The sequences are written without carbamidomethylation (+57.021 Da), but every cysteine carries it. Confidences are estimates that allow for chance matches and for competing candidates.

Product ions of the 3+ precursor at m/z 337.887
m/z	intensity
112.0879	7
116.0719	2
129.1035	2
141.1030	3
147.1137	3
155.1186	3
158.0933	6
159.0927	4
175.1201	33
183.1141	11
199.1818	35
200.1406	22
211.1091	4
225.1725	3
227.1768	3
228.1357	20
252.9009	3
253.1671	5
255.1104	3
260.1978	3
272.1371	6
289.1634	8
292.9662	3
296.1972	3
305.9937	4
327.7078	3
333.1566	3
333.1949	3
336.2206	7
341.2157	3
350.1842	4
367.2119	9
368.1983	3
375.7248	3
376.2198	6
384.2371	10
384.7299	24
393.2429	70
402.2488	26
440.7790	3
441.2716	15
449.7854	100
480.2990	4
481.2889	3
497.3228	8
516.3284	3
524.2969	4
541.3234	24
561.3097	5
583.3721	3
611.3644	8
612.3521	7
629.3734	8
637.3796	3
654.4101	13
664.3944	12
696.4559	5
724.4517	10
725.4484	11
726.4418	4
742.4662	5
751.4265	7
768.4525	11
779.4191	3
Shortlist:
#1 LLNIRLNR | high
Modifications: none
Chemical formula: C44H82N16O11
Monoisotopic mass: 1010.6349 Da
Share of listed intensity explained: 69%
From protein: BRI3-binding protein (BRI3BP, Q8WY22)
Protein positions: 233-240
Protein's organism: Homo sapiens
Neutral mass: 1010.639 Da
Marked peaks: Imm-R-17 = 112.09, y1-17 = 158.09, y1 = 175.12, a2 = 199.18, int(LN-28) = 200.14, b2 = 227.18, int(LN) = 228.14, y2-17 = 272.14, y2 = 289.16, y5-17^2+ = 327.71, y5^2+ = 336.22, y3-18 = 384.24, y6-17^2+ = 384.73, y6^2+ = 393.24, y3 = 402.25, y7-17^2+ = 441.27, y7^2+ = 449.79, int(LNIR) = 497.32, y4-17 = 541.32, y5-17 = 654.41, y6-17 = 768.45

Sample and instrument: Species sampled: Homo sapiens. Peptides were generated by digestion with trypsin. MS2 fragmentation method: HCD.